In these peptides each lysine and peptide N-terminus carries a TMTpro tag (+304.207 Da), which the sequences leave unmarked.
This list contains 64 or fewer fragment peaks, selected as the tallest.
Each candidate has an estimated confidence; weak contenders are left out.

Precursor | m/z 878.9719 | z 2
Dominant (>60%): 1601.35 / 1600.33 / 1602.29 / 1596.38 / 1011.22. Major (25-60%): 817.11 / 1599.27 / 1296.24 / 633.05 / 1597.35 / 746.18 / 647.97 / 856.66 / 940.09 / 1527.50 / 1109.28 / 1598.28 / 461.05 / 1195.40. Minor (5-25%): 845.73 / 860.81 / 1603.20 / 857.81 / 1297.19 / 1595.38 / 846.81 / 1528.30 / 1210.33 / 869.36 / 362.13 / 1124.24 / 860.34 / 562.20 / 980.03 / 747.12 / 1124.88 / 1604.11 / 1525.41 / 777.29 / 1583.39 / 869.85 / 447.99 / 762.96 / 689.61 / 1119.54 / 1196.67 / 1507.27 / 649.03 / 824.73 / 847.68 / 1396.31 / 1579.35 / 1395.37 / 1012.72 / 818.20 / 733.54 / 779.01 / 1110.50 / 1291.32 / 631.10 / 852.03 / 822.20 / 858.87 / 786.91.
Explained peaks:
| m/z | ion |
|---|---|
| 447.99 | y4 |
| 647.97 | y6 |
| 777.29 | y7 |
| 940.09 | y8 |
| 1011.22 | y9 |
| 1124.24 | y10 |
| 1195.40 | y11 |
| 1296.24 | y12 |
| 1395.37 | y13 |
| 362.13 | b1 |
| 461.05 | b2 |
| 562.20 | b3 |
| 633.05 | b4 |
| 746.18 | b5 |
| 817.11 | b6 |
| 1109.28 | b8 |
| 1210.33 | b9 |
| 1396.31 | b11 |
| 1525.41 | b12 |
| 631.10 | y6-17 |
| 1291.32 | b10-18 |
| 869.85 | precursor-18(2+) |
| 649.03 | y6 13C |
| 747.12 | b5 13C |
| 818.20 | b6 13C |
| 1297.19 | y12 13C |
Interpretation: GVTAIAYETVSEGR
Certainty: 99%
Mods: only the fixed ones | Monoisotopic mass: 1755.9328 Da | Precursor mass error: -2.0 ppm | Explained intensity: 40% | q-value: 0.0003 | Neutral mass: 1755.929 Da

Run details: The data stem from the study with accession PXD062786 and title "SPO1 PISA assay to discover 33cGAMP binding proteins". Species sampled: Bacillus phage SPO1. Sample details: material: phage-infected cell lysate; extract: soluble protein after heat treatment (PISA); multiplexed conditions: buffer control, 3′3′-cGAMP 200 µM, 3′3′-cGG 200 µM; heat gradient 48–58 °C. The digesting enzyme was trypsin. Mass spectrometer: Orbitrap Eclipse. Fragmentation method: CID. Fragment tolerance: 0.5 m/z.